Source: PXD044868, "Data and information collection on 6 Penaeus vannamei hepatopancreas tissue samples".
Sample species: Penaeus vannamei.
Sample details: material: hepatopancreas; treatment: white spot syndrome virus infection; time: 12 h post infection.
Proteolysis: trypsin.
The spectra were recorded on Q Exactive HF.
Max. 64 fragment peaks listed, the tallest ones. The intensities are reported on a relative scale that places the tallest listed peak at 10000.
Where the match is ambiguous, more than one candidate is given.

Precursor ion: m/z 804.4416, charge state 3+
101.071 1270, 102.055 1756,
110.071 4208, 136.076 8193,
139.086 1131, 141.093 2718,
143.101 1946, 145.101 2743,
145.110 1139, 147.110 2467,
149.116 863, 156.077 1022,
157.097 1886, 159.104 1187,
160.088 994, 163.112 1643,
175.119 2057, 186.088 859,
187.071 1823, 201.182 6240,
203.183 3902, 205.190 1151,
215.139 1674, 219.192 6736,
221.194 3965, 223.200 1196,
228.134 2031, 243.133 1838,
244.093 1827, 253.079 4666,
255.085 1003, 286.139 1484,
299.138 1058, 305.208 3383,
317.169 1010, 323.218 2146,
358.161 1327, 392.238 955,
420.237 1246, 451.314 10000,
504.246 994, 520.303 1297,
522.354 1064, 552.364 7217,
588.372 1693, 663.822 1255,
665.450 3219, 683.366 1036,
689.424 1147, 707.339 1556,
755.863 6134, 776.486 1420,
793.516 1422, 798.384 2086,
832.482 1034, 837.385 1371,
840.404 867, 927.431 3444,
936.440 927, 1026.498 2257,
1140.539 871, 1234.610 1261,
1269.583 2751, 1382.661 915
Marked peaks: immonium Q at 101.071, immonium E at 102.055, immonium H at 110.071, a2 at 215.139, b2 at 243.133, int(DLG) at 286.139, b3 at 358.161, y1 at 451.314, y2 at 552.364, y3 at 665.450, y4-NH3 at 776.486, y4 at 793.516, b8 at 936.440, b11 at 1234.610
Peptide: IEDVQVHDLGQVGEVQITK[iTRAQ8plex] (prob. 90%)
Mods: an iTRAQ 8-plex tag on K19
Molecular formula: C98[13C]7H175N28[15N]O35
Theoretical neutral mass: 2410.3011 Da
Error: +0.8 ppm
Share of listed intensity explained: 27%
Bonds covered: 8 of 18
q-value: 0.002